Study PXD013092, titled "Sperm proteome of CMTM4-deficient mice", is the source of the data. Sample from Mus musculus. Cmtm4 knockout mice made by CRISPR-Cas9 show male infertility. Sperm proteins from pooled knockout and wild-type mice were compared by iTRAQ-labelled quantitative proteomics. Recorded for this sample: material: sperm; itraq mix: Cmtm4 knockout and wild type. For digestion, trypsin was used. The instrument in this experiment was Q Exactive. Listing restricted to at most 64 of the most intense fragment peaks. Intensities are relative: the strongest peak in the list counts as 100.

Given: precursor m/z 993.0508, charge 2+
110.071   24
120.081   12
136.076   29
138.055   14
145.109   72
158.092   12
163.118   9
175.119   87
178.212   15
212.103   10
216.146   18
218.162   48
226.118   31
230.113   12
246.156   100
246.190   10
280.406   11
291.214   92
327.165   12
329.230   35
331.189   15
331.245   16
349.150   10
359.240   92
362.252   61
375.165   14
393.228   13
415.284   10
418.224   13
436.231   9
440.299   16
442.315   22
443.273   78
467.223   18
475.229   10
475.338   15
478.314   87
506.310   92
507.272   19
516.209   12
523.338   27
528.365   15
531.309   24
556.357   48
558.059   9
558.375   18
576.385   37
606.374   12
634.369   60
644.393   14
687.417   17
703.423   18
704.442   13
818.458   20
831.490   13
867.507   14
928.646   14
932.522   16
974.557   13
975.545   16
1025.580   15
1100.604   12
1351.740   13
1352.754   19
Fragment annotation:
ion	m/z
y1 +K(+144.10)	291.214
y2 +A	362.252
y3 +L	475.338
y4 +T	576.385
y5 +Q	704.442
y6 +Y	867.507
y8 +GT	1025.580
y11 +PQT	1351.740
b1 +(+144.10)-T	246.156
b2 +L	359.240
b3 +F	506.310
b4 +Q	634.369
y4-H2O	558.375
y5-NH3	687.417
a1	218.162
a2	331.245
a3	478.314
a4	606.374
QT-H2O internal	212.103
QP internal	226.118
QT internal	230.113
PQT internal	327.165
imm. F	120.081
imm. Y	136.076
cleaved tag	145.109
y11 iso1	1352.754
Top candidate: (+144.10)-TLFQPQTGTYQTLAK(+144.10), 99%
Chemical formula: C85[13C]6H145N21[15N]2O26 | Mass error: -0.1 ppm | Share of listed intensity explained: 57% | Bonds covered: 11 of 14 | Protein: SEC24 homolog C, COPII coat complex component (Sec24c, G3X972) | Residues: 673-687 | Organism: Mus musculus | Stretches of unproven order: P5-T7, G8-T9